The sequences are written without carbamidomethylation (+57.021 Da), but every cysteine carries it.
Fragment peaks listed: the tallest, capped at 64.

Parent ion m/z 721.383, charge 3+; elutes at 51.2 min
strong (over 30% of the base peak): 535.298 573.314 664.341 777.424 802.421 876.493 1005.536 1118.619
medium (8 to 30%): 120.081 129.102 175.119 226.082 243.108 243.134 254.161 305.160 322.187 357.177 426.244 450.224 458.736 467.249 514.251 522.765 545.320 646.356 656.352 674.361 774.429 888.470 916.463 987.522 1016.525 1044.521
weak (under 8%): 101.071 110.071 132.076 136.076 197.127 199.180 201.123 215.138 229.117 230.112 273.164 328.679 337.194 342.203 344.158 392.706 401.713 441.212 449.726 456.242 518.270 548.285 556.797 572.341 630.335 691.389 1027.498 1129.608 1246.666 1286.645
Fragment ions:
1005.536  y8
777.424  y6
876.493  y7
802.421  b7
573.314  b5
1118.619  y9
664.341  y5
535.298  y4
916.463  b8
674.361  b6
120.081  immonium F
1044.521  b9
175.119  y1
522.765  b9++
1016.525  a9
656.352  b6-H2O
458.736  b8++
987.522  y8-H2O
243.108  QN internal
426.244  b4
545.320  a5
514.251  b9-NH3++
305.160  y2-NH3
774.429  a7
322.187  y2
888.470  a8
450.224  b8-NH3++
254.161  b2
243.134  IE internal
357.177  LEN internal
518.270  y4-NH3
328.679  b6-H2O++
449.726  b8-H2O++
101.071  immonium Q
342.203  IEV internal
215.138  IE-CO internal
201.123  EV-CO internal
230.112  TQ internal
1286.645  b11
1027.498  b9-NH3
392.706  b7-H2O++
337.194  b3-H2O
456.242  VLEN internal
229.117  EV internal
401.713  b7++
344.158  TQN internal
Suggested sequence: PRTAFTQNQIEVLENVFR 0.99
Mods: none
Calculated mass: 2161.1280 Da
Intensity explained: 86%
Bonds covered: 14 of 17
Measured neutral mass: 2161.127 Da

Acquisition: Sample conditions: run type: standard. Frag. method: HCD. No biological sample was used; the peptides were synthesised.